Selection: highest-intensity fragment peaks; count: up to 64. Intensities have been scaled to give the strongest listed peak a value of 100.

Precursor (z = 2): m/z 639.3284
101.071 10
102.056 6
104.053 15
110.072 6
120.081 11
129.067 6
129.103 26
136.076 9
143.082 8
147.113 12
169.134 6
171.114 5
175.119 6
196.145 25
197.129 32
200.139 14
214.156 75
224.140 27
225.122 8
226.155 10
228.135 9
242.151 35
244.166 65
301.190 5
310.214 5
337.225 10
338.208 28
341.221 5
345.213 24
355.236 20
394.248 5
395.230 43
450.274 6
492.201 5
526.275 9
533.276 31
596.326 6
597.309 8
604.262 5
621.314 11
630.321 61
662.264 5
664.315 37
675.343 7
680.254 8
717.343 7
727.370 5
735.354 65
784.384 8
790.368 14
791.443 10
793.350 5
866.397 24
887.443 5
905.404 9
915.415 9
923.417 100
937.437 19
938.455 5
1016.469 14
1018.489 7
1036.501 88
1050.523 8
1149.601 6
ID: QLLGMAMGMTPK
Estimated confidence: very high, 99%
Molecular formula: C54H96N14O15S3
Calculated monoisotopic mass: 1276.6342 Da
Intensity explained: 76%
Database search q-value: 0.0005
Protein match: H(2)/formate:CoB-CoM heterodisulfide,ferredoxin reductase subunit B1 (hdrB1, Q6LY38)
Organism: Methanococcus maripaludis
Observed mass: 1276.642 Da
Termini: one end was not made by the enzyme
Order not fixed by the main ion series: Q1-L2, G8-M9
Explained peaks: y_1 +K = 147.11, y_2 +P = 244.17, y_3 +T = 345.21, y_5 +GM = 533.28, y_6 +M = 664.32, y_7 +A = 735.35, y_8 +M = 866.40, y_9 +G = 923.42, y_10 +L = 1036.50, b_2 +QL = 242.15, b_3 +L = 355.24, y_1-H2O = 129.10, y_2-H2O = 226.16, y_7-H2O = 717.34, y_9-H2O = 905.40, y_10-H2O = 1018.49, b_2-H2O = 224.14, b_2-NH3 = 225.12, b_3-H2O = 337.23, b_3-NH3 = 338.21, b_4-H2O = 394.25, b_4-NH3 = 395.23, b_5-NH3 = 526.28, b_6-H2O = 596.33, b_6-NH3 = 597.31, b_7-H2O = 727.37, b_8-H2O = 784.38, b_10-H2O = 1016.47, a_1 = 101.07, a_2 = 214.16, parent-H2O++ = 630.32, LG internal = 171.11, M immonium = 104.05

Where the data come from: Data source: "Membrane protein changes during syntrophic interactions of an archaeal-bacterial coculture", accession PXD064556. Species in the dataset: Nitratidesulfovibrio vulgaris str. Hildenborough and Methanococcus maripaludis S2. Recorded for this sample: treatment: monoculture; material: whole cells; medium: CCMA medium, anaerobic, 37 °C; time: stationary phase. Protease: trypsin. Run on Orbitrap Exploris 480, fragmented with HCD.